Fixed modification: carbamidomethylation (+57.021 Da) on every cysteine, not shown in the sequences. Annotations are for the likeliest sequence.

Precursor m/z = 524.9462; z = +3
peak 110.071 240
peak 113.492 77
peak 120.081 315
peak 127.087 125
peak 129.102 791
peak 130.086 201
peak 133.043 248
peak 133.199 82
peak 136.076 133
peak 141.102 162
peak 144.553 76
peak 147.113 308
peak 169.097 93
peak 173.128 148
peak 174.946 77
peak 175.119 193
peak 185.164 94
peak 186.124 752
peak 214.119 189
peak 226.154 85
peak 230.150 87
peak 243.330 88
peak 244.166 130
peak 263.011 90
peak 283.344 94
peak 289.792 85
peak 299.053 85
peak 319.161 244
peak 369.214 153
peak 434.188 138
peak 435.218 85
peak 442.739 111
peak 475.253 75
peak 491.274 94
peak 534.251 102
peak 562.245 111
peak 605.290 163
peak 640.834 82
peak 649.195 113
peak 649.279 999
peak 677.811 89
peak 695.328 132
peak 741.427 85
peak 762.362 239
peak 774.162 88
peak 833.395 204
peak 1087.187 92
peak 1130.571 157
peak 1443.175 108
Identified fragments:
147.113  y1
319.161  y3
434.188  y4
562.245  y5
649.279  y6
762.362  y7
833.395  y8
1130.571  y11
214.119  b2
129.102  y1-H2O
130.086  y1-NH3
186.124  a2
226.154  internal-KP
230.150  internal-TK
369.214  internal-PTVA
Sequence: NVTKPTVAISQDGDK, 99%
Modifications: none | Calculated mass: 1571.8155 Da | Precursor error: +0.8 ppm | Backbone bonds with an ion: 9 of 14 | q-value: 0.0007 | Source protein: Cellular retinoic acid-binding protein 1 (fabp7a, A0A8P4KRT7) | Protein positions: 35-49 | Observed mass: 1571.817 Da | Cleavage: one end was not made by the enzyme

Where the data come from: The sample was prepared from Dicentrarchus labrax. Sample conditions: material: liver; time: 85 days of feeding. Peptides were produced with trypsin as the protease. Note that the instrument was Q Exactive.